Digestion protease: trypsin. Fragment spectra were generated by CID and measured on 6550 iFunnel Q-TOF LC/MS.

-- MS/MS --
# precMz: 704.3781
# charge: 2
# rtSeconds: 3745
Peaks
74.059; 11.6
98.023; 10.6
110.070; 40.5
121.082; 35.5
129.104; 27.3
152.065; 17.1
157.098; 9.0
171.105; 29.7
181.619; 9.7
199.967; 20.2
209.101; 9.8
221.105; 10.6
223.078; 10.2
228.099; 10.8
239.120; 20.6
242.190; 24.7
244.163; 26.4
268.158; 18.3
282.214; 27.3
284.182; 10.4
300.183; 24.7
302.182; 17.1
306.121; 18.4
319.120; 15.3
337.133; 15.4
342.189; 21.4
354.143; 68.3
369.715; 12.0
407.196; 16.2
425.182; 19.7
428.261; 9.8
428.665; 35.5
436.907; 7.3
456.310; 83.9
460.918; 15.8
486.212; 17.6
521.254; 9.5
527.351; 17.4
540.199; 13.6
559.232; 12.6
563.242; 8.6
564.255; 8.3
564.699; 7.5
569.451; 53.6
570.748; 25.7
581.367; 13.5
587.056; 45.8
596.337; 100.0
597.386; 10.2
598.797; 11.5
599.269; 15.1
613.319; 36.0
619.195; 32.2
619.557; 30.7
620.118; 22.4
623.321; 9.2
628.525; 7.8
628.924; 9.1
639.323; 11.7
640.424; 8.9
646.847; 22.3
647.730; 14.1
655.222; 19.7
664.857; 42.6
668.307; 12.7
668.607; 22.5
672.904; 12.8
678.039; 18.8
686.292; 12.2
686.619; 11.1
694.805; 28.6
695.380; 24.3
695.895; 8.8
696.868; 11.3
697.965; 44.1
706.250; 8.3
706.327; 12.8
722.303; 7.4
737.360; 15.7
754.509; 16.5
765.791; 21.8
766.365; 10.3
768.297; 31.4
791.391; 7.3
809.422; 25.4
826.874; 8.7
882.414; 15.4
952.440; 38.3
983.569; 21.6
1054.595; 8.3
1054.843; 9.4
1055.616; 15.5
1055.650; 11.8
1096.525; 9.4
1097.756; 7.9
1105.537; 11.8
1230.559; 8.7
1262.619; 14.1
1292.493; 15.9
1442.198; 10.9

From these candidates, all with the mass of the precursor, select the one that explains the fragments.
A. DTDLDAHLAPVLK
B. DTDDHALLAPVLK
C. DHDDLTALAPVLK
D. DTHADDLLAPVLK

Final answer: D, DTHADDLLAPVLK. b and y ions matched: 4 for A, 5 for B, 3 for C and 10 for D.

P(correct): 99%
What each peak is:
m/z 74.059: immonium T
m/z 110.070: immonium H
m/z 319.120: b6-H2O²⁺
m/z 354.143: b3
m/z 425.182: b4
m/z 456.310: y4
m/z 527.351: y5
m/z 540.199: b5
m/z 596.337: y11²⁺
m/z 640.424: y6
m/z 646.847: y12²⁺
m/z 655.222: b6
m/z 695.380: precursor-H2O²⁺
m/z 768.297: b7
m/z 952.440: b9
m/z 983.569: y9
m/z 1054.595: y10